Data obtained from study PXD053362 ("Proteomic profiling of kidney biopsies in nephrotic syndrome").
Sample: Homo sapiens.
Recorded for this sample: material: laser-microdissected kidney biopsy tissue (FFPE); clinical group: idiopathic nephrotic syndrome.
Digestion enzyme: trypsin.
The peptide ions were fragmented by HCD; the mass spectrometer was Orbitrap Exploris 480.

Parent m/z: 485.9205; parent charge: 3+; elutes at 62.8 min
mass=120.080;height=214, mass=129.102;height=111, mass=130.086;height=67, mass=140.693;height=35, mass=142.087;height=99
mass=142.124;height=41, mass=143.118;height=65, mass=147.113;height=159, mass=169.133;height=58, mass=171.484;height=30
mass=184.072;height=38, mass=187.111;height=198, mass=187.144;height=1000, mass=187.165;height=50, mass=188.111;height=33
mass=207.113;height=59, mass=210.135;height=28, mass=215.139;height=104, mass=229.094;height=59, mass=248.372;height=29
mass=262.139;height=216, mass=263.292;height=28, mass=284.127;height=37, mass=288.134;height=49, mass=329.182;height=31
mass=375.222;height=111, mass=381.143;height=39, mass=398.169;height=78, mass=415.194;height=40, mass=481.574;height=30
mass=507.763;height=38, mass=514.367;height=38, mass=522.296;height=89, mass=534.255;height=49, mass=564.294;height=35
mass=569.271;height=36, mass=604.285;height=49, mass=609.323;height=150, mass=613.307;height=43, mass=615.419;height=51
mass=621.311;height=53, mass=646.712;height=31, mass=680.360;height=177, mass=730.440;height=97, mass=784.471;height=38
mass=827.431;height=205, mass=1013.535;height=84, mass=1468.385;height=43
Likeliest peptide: TLNNK[Carboxymethyl]FASFIDK
Confidence: 0.75
Other possibilities: none of these, 0.25
Fragment ions:
mz,ion
187.14,a2
262.14,y2
120.08,immonium F
827.43,y7
680.36,y6
147.11,y1
609.32,y5
129.10,y1-H2O
375.22,y3
215.14,b2
522.30,y4
1013.54,y8
130.09,y1-NH3
229.09,int. NN
621.31,y10^2+
415.19,int. NNK[Carboxymethyl]
564.29,y9^2+
329.18,b3